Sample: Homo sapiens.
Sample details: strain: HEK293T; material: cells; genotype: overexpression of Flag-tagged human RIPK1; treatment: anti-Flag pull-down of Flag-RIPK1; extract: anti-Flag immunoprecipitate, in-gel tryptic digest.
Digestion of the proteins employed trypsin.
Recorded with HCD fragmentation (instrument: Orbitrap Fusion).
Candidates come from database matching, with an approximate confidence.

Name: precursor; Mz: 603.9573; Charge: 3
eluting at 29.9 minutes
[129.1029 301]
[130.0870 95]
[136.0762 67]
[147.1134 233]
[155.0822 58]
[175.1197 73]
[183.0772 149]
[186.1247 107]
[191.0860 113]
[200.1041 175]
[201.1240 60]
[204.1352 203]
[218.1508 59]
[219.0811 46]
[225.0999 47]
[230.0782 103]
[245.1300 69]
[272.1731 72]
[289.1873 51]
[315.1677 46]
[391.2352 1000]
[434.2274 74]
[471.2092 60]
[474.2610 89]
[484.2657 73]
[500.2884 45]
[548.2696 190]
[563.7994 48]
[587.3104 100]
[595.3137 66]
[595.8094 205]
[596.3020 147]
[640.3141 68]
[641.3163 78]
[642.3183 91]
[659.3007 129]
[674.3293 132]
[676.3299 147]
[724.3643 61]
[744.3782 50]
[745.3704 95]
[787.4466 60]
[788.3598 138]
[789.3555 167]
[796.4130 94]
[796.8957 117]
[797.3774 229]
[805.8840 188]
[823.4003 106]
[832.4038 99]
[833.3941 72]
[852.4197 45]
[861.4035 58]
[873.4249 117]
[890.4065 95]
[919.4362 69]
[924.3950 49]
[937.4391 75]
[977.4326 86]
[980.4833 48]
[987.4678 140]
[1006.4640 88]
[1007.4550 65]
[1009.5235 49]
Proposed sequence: AQQRPYENFQNTEGK (0.99)
Modifications: none | Calculated monoisotopic mass: 1808.8442 Da | Error: +3.3 ppm | Source protein: Receptor-interacting serine/threonine-protein kinase 1 (RIPK1, Q13546) | Taxon: Homo sapiens | Observed mass: 1808.850 Da | Order not shown by the fragments: A1-Q2, Q3-R4, P5-Y6, T12-E13
Fragment matches:
[129.1029 301] = y1-H2O
[130.0870 95] = y1-NH3
[136.0762 67] = imm. Y
[147.1134 233] = y1
[155.0822 58] = none
[175.1197 73] = none
[183.0772 149] = b2-NH3
[186.1247 107] = y2-H2O
[191.0860 113] = none
[200.1041 175] = b2
[201.1240 60] = none
[204.1352 203] = y2
[218.1508 59] = none
[219.0811 46] = none
[225.0999 47] = none
[230.0782 103] = none
[245.1300 69] = none
[272.1731 72] = none
[289.1873 51] = none
[315.1677 46] = y3-H2O
[391.2352 1000] = none
[434.2274 74] = y4
[471.2092 60] = none
[474.2610 89] = none
[484.2657 73] = b4
[500.2884 45] = none
[548.2696 190] = y5
[563.7994 48] = none
[587.3104 100] = none
[595.3137 66] = none
[595.8094 205] = none
[596.3020 147] = none
[640.3141 68] = none
[641.3163 78] = none
[642.3183 91] = none
[659.3007 129] = y6-NH3
[674.3293 132] = none
[676.3299 147] = y6
[724.3643 61] = none
[744.3782 50] = b6
[745.3704 95] = none
[787.4466 60] = none
[788.3598 138] = none
[789.3555 167] = none
[796.4130 94] = none
[796.8957 117] = none
[797.3774 229] = y13-NH3(2+)
[805.8840 188] = y13(2+)
[823.4003 106] = y7
[832.4038 99] = none
[833.3941 72] = none
[852.4197 45] = none
[861.4035 58] = y14-NH3(2+)
[873.4249 117] = b7
[890.4065 95] = none
[919.4362 69] = y8-H2O
[924.3950 49] = none
[937.4391 75] = y8
[977.4326 86] = none
[980.4833 48] = none
[987.4678 140] = b8
[1006.4640 88] = none
[1007.4550 65] = none
[1009.5235 49] = none